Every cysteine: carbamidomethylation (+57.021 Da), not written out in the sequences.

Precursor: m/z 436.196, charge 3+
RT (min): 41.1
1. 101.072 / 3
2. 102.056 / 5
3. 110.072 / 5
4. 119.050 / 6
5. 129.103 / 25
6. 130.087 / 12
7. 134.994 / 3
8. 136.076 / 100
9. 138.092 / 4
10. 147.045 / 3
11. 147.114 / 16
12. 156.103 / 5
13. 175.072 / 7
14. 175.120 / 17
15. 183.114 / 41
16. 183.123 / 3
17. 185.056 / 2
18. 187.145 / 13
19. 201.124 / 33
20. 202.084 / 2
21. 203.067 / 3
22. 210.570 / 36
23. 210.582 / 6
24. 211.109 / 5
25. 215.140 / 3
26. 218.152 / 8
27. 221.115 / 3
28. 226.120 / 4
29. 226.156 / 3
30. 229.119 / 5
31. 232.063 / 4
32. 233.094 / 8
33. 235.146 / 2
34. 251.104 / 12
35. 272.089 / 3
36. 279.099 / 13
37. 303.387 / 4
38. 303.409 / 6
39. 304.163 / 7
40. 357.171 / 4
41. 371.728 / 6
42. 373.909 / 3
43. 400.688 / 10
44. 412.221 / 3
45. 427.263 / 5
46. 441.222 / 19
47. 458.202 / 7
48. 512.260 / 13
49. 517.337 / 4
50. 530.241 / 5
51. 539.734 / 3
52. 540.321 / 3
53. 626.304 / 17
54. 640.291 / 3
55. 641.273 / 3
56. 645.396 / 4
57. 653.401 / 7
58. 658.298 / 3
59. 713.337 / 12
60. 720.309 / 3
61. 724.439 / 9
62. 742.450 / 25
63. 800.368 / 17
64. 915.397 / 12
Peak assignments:
a1+ 102.06
imm H 110.07
imm Y 136.08
internal-SS 175.07
y1+ 175.12
internal-DS-H2O 185.06
a2+ 201.12
internal-SN 202.08
internal-DS 203.07
b2-H2O+ 211.11
y3++ 221.12
b2+ 229.12
internal-YD-CO 251.10
internal-YD 279.10
y2+ 304.16
y6++ 357.17
y7++ 400.69
y3+ 441.22
y8++ 458.20
y4+ 512.26
y9++ 539.73
y5+ 626.30
y6+ 713.34
y7+ 800.37
y8+ 915.40
Likeliest peptide: EVYDSSNAHER, probability 0.99
Modifications: none | Bonds covered: 9 of 10

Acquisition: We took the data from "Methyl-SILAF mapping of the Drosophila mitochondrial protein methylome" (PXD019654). The sample was sourced from Drosophila melanogaster. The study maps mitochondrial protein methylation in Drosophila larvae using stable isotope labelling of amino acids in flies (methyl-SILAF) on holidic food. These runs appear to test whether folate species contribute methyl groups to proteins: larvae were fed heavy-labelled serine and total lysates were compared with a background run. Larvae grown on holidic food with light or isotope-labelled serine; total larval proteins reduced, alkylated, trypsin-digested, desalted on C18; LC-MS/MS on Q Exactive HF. Proteolysis: trypsin. Tandem mass spectra were obtained by HCD.